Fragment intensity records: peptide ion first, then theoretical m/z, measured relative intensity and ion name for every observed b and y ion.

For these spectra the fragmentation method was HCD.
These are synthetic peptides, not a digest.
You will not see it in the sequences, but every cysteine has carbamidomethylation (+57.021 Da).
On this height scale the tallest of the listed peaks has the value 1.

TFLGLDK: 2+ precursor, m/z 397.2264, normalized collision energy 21
147.113 : 0.02 y1+, 249.123 : 0.37 b2+
262.140 : 0.04 y2+, 273.168 : 0.01 y5++
346.703 : 0.03 y6++, 362.207 : 0.03 b3+
375.224 : 0.02 y3+, 419.229 : 0.01 b4+
432.245 : 0.26 y4+, 532.313 : 0.01 b5+
545.329 : 1.00 y5+, 647.340 : 0.01 b6+
692.398 : 0.12 y6+

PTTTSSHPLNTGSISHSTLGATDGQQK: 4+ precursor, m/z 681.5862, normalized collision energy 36
147.113 : 0.37 y1+, 199.108 : 0.56 b2+
275.171 : 0.16 y2+, 356.667 : 0.13 b7++
460.251 : 0.82 y4+, 540.266 : 0.09 b16+++
563.280 : 0.11 y17+++, 575.278 : 0.43 y5+
676.326 : 0.37 y6+, 712.326 : 0.14 b7+
747.363 : 0.15 y7+, 804.385 : 1.00 y8+
901.437 : 0.32 y18++, 917.469 : 0.17 y9+
1006.506 : 0.33 y20++, 1018.516 : 0.16 y10+
1105.548 : 0.51 y11+

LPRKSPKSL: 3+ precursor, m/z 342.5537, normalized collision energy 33
132.102 : 0.35 y1+, 219.134 : 0.59 y2+
222.644 : 0.05 y4++, 266.160 : 0.01 y5++
291.690 : 0.06 b5++, 330.208 : 0.04 y6++
340.216 : 0.03 b6++, 347.229 : 0.11 y3+
404.264 : 0.16 b7++, 408.259 : 0.05 y7++
444.282 : 0.17 y4+, 447.780 : 0.19 b8++
456.785 : 1.00 y8++, 495.340 : 0.12 b4+
531.314 : 0.03 y5+, 582.372 : 0.11 b5+
659.409 : 0.04 y6+